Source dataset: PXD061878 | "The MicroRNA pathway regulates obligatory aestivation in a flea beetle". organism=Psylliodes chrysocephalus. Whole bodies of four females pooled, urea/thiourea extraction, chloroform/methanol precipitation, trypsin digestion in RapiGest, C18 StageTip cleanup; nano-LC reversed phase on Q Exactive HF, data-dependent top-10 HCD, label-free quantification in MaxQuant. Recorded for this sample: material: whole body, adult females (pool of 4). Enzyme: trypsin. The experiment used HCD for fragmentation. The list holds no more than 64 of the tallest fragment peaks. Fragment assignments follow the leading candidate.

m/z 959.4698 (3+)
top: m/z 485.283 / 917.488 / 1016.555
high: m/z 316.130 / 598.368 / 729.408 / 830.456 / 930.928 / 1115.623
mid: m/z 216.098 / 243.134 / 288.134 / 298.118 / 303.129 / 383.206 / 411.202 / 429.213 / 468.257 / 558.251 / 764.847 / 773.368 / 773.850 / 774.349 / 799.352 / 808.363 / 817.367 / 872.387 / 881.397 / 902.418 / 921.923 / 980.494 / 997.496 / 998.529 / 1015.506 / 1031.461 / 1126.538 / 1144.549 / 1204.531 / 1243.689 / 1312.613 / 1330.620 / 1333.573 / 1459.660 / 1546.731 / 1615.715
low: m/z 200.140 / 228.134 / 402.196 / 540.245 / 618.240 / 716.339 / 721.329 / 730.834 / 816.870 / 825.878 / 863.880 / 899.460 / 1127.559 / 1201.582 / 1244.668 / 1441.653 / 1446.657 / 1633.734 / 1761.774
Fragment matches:
internal QV-CO: 200.14
internal SQ: 216.10
internal QV: 228.13
internal IE: 243.13
a2: 288.13
b2-H2O: 298.12
internal SSQ: 303.13
b2: 316.13
internal SSQV: 402.20
b3-H2O: 411.20
b3: 429.21
y4-NH3: 468.26
y4: 485.28
b4-H2O: 540.25
b4: 558.25
y5: 598.37
b12-H2O^2+: 721.33
y6: 729.41
b13-H2O^2+: 764.85
b13^2+: 773.85
b13^2+ 13C: 774.35
b14-H2O^2+: 808.36
b14^2+: 817.37
y7: 830.46
b15-H2O^2+: 872.39
b15^2+: 881.40
b7: 902.42
y8: 917.49
b16-H2O^2+: 921.92
b16^2+: 930.93
b8-H2O: 997.50
b8: 1015.51
y9: 1016.56
y10: 1115.62
b9-H2O: 1126.54
b9: 1144.55
b10: 1201.58
y11: 1243.69
b11-H2O: 1312.61
b11: 1330.62
b12-H2O: 1441.65
b12: 1459.66
b14-H2O: 1615.72
b14: 1633.73
b15: 1761.77
Best candidate: EWIETDKIEGEESSQVVSTMIPNVR
Posterior probability: 0.99
Chemical formula: C123H198N32O45S; Theoretical neutral mass: 2875.3910 Da; Precursor error: -1.2 ppm; From protein: Vitellogenin (PSYICH_LOCUS4678, A0A9P0GB72); Organism: Psylliodes chrysocephalus; Measured neutral mass: 2875.388 Da; Order taken from the database: E1-W2, T5-K7, P22-R25